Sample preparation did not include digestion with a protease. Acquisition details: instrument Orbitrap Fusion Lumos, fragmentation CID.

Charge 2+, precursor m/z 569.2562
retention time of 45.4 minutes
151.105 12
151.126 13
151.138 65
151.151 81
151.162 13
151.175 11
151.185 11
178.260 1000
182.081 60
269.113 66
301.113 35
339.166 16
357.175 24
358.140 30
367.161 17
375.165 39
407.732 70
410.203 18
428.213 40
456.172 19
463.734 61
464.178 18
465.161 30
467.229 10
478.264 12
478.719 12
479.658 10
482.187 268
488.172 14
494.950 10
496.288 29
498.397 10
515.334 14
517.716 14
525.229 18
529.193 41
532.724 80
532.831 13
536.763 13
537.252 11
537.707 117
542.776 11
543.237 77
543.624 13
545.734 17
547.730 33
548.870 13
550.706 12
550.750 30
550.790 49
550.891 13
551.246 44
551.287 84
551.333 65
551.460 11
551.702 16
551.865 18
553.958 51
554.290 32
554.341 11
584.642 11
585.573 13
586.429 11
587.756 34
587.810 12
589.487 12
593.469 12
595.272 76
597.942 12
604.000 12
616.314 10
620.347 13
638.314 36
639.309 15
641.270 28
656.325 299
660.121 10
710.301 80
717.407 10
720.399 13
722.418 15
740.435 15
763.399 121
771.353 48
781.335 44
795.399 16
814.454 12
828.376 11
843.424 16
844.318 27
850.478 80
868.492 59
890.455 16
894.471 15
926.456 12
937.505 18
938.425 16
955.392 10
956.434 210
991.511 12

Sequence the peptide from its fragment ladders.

Precursor (2+) at m/z 569.2562: neutral mass 1136.498 Da.

Reading the y ions from the C-terminus, with water plus a proton (19.018) as the start:
y1 182.081: +163.063 = Y
y3 367.161: +185.080 = perhaps A + N, or G + Q (order unknown)
y4 482.187: +115.026 = D
y5 595.272: +113.085 = L/I
y6 710.301: +115.029 = D
y7 781.335: +71.034 = A
From the end of the y ladder to the whole peptide (MH+): 356.17 = a gap of unknown composition

b ions in order from the N-terminus, measured from a proton (1.007):
b(n) 357.175: +356.168 = a gap of unknown composition
b(n) 428.213: +71.038 = A
b(n) 543.237: +115.024 = D
b(n) 656.325: +113.088 = L/I
b(n) 771.353: +115.028 = D
b(n) 828.376: +57.023 = G
b(n) 956.434: +128.058 = Q
From the end of the b ladder to the whole peptide (MH+, less water): 163.06 = Y

These singly charged ions give only part of the sequence: <356.168>ADLDGQY. L stands for leucine or isoleucine, which have the same mass.

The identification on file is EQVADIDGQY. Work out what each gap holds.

The gap of 356.168 is EQV, calculated 356.170.
Its calculated mass is 1136.499 Da, and the precursor gives 1136.498.

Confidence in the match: 0.99
Fragment ions: y1 (182.081), internal-DGQ (301.113), b3-H2O (339.166), b3 (357.175), y3 (367.161), b4-H2O (410.203), b4 (428.213), y4-H2O (464.178), y4-NH3 (465.161), y4 (482.187), b5-H2O (525.229), b5 (543.237), y5 (595.272), b6-H2O (638.314), b6 (656.325), y6 (710.301), b7 (771.353), y7 (781.335), b8 (828.376), b9-H2O (938.425), b9 (956.434)
Likely co-fragmented peptide: ELVERLQSY (2+), giving y2 (269.113), b6 (740.435), y6 (795.399), b7 (868.492), y7 (894.471)